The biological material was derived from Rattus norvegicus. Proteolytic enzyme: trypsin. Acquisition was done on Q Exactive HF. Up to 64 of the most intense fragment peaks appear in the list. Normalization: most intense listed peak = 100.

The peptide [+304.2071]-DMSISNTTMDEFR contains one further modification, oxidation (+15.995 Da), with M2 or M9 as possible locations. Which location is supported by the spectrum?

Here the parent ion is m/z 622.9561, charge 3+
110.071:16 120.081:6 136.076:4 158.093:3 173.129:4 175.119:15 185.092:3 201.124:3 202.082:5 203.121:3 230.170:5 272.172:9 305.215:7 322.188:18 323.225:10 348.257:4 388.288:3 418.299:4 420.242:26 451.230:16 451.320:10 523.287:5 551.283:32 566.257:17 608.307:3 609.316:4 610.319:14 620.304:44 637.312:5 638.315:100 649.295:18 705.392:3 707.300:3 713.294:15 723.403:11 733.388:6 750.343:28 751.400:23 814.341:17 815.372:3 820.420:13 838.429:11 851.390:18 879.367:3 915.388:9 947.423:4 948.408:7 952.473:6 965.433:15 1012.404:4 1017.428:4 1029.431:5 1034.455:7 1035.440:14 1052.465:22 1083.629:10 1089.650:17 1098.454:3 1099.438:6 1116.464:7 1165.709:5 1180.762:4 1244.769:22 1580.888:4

Answer: M9 ([+304.2071]-DMSISNTTM[+15.9949]DEFR). Modification at M9 explains b2+ at 551.283, b3+ at 638.315 and b4+ at 751.400; modification at M2 does not.

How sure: 0.99
Ions assigned: {"imm(F)": 120.08, "y1-NH3+": 158.09, "int. SI-CO": 173.13, "y1+": 175.12, "int. SI": 201.12, "int. SN": 202.08, "intact tag": 305.22, "y2+": 322.19, "b1+": 420.24, "y3+": 451.23, "a2+": 523.29, "b2+": 551.28, "y4+": 566.26, "a3+": 610.32, "b3-H2O+": 620.30, "b3+": 638.32, "y5-CH4SO+": 649.30, "y5+": 713.29, "a4+": 723.40, "b4-H2O+": 733.39, "y6-CH4SO+": 750.34, "b4+": 751.40, "y6+": 814.34, "b5-H2O+": 820.42, "b5+": 838.43, "y7-CH4SO+": 851.39, "y7+": 915.39, "b6+": 952.47, "y8-CH4SO+": 965.43, "y8-NH3+": 1012.40, "y8+": 1029.43, "y9-CH4SO+": 1052.47, "y9-H2O+": 1098.45, "y9-NH3+": 1099.44, "y9+": 1116.46}